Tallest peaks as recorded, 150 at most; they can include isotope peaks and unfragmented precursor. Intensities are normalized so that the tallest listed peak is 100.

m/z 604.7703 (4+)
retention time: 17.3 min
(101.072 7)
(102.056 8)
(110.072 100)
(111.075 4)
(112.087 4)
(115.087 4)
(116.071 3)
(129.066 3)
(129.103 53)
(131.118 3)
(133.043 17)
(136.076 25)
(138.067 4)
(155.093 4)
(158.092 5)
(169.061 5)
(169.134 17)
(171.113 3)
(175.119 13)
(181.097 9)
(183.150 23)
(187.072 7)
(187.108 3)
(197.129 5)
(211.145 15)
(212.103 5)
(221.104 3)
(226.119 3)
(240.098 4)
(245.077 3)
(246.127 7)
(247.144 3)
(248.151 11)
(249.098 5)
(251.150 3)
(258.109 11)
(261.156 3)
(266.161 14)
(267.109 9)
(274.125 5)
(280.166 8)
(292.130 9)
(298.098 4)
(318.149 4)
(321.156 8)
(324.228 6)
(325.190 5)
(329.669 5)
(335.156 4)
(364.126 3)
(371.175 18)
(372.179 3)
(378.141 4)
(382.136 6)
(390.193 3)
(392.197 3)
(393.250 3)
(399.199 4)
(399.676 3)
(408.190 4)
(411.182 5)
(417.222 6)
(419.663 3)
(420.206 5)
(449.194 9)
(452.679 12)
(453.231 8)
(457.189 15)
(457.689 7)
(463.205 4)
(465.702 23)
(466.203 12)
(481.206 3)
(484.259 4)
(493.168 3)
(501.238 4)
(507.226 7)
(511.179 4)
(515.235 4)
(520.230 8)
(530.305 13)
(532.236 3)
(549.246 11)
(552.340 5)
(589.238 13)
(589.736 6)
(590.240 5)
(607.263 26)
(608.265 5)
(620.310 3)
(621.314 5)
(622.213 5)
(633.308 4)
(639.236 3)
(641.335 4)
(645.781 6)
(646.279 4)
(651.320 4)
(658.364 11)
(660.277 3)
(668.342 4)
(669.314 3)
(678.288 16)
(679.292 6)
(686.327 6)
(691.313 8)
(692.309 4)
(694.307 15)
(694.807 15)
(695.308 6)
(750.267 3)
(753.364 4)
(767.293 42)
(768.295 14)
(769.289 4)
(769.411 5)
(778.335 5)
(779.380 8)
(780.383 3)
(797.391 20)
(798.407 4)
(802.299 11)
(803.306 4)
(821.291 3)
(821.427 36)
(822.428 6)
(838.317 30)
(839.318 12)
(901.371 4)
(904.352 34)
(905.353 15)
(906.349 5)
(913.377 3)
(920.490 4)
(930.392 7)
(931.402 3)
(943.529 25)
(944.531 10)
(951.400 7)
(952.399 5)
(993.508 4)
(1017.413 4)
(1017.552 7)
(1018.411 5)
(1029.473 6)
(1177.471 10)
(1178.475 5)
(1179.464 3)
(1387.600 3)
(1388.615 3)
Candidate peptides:
- KYQEHEDVPIC(cam)IHC(cam)SAGC(cam)GR | near certain, 99%
Modifications: carbamidomethylation on C11, carbamidomethylation on C14 and carbamidomethylation on C18
Elemental formula: C99H154N32O33S3
Precursor mass error: +0.1 ppm
Share of listed intensity explained: 47%
Protein match: Tyrosine-protein phosphatase non-receptor type 12 (PTPN12, Q05209)
Organism: Homo sapiens
Precursor neutral mass: 2415.052 Da
Order taken from the database: K1-H5, C11-I12, G17-G19
Matched peaks: 110.072 imm(H); 767.293 y7; 904.352 y8; 607.263 y6; 136.076 imm(Y); 465.702 b7^2; 371.175 internal PIC(cam); 133.043 imm(C(cam)); 694.807 y12^2 M+1; 457.189 b7-17^2; 694.307 y12^2; 905.353 y8 M+1; 768.295 y7 M+1; 175.119 y1; 589.238 y10^2; 466.203 b7^2 M+1; 452.679 y8^2; 1177.471 y10; 449.194 y4; 102.056 imm(E); 520.230 y5; 691.313 b11-18^2; 930.392 b7; 101.072 imm(Q); 457.689 b7-17^2 M+1; 1029.473 b8; 589.736 y10^2 M+1; 645.781 y11^2; 382.136 internal HED; 695.308 y12^2 M+2; 686.327 b5; 590.240 y10^2 M+2; 158.092 y1-17; 411.182 internal C(cam)IH; 1178.475 y10 M+1; 906.349 y8 M+2; 621.314 internal PIC(cam)IH; 608.265 y6 M+1; 111.075 imm(H) M+1; 463.205 y12^3; 515.235 b8^2; 646.279 y11^2 M+1; 335.156 b5-17^2; 112.087 imm(R-17); 408.190 b6^2; 511.179 internal EHED; 484.259 internal PIC(cam)I; 481.206 internal HEDV; 931.402 b7 M+1; 913.377 b7-17; 1387.600 y12; 750.267 y7-17; 532.236 b4-17; 620.310 b10^2; 372.179 internal PIC(cam) M+1; 399.676 b6-17^2; 364.126 internal HED-18

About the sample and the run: Sample from Homo sapiens. The sample: strain: SW480; material: cells; health: colon carcinoma; treatment: KP1339; extract: cytoplasmic fraction; method: Q Exactive shotgun proteomics. Enzymatic digestion was performed using trypsin. Fragmented by HCD.